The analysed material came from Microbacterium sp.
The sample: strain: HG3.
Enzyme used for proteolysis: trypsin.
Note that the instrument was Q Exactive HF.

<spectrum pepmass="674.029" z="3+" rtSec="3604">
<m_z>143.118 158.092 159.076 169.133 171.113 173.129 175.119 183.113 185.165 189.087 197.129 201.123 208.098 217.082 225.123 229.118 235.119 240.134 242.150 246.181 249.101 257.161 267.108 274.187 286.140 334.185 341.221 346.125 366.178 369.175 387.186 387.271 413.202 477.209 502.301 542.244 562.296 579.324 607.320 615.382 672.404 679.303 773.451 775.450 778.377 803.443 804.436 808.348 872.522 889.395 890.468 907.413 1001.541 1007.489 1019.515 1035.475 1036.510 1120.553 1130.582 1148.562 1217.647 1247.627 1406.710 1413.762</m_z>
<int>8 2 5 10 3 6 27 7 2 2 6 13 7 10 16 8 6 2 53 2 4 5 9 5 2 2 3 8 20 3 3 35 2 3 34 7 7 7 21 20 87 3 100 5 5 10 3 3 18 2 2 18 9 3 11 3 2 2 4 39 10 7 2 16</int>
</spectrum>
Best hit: LQVEHPVSEEVTGIDLVR 75%; alternatively LQVEHPVSEEVTGLDLVR 25%
Mass alone cannot separate the I and L versions.
Interpreted peaks, assuming the first:
  175.12 y1+
  274.19 y2+
  387.27 y3+
  502.30 y4+
  615.38 y5+
  672.40 y6+
  773.45 y7+
  872.52 y8+
  1217.65 y11+
  1413.76 y13+
  242.15 b2+
  341.22 b3+
  607.32 b5+
  803.44 b7+
  890.47 b8+
  1019.52 b9+
  1148.56 b10+
  1247.63 b11+
  158.09 y1-NH3+
  257.16 y2-NH3+
  225.12 b2-NH3+
  579.32 a5+
  775.45 a7+
  143.12 int. GI-CO
  159.08 int. TG
  169.13 int. PV-CO
  171.11 int. GI
  173.13 int. VT-CO
  183.11 int. VT-H2O
  189.09 int. SE-CO
  197.13 int. PV
  201.12 int. VT
  217.08 int. SE
  229.12 int. VE
  235.12 int. HP
  267.11 int. EH
  286.14 int. GID
  334.19 int. HPV
  346.13 int. SEE
  366.18 int. VEH
  387.19 int. EVTG
  413.20 int. PVSE
  542.24 int. PVSEE